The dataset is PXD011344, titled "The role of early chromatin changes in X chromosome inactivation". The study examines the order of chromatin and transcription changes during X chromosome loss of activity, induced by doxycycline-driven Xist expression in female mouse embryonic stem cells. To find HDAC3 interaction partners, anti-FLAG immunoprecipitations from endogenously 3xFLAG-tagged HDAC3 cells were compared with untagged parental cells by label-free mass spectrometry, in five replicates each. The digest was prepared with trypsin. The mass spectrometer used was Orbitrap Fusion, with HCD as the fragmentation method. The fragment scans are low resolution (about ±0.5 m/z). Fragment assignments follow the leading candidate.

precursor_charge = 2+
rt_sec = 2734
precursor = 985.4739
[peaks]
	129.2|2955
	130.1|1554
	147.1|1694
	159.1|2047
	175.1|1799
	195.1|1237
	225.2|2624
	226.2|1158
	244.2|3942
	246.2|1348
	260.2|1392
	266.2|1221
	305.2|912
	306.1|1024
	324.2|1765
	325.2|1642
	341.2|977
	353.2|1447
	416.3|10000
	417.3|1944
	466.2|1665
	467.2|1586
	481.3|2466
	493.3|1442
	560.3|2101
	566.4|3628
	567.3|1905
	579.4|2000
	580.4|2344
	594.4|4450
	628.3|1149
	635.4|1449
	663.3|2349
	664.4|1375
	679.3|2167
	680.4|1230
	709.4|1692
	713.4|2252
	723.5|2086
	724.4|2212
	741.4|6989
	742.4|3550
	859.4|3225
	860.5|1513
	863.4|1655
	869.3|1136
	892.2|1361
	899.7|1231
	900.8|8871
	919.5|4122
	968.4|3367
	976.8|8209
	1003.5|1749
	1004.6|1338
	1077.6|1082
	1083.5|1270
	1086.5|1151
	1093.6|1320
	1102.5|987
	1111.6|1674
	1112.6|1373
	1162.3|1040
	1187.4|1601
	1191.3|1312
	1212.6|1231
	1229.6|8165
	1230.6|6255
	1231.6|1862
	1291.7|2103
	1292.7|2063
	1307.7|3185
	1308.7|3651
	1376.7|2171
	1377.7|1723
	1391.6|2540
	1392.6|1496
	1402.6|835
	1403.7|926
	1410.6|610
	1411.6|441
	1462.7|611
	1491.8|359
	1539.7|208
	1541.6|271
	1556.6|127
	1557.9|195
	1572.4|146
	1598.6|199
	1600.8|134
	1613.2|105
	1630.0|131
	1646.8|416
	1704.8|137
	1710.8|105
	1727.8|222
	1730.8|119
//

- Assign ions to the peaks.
  976.8: precursor-H2O²⁺; 1229.6: y11; 741.4: b6; 1230.6: y11 13C; 594.4: b5; 742.4: b6 13C; 859.4: y7; 129.2: y1-H2O; 225.2: b2; 481.3: b4; 713.4: a6; 724.4: b6-NH3; 1376.7: y12; 560.3: y4; 723.5: b6-H2O; 159.1: imm(W); 1003.5: y9; 1377.7: y12 13C; 147.1: y1; 1111.6: b10; 860.5: y7 13C; 353.2: b3; 1112.6: b10 13C; 246.2: y2; 1004.6: y9 13C; 1093.6: b10-H2O; 1212.6: y11-NH3; 1410.6: b13; 1411.6: b13 13C; 1727.8: y15-H2O; 1600.8: y14-NH3

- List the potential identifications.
  HSQQLFPEGSPSDQWVK
Estimated confidence: high, 99%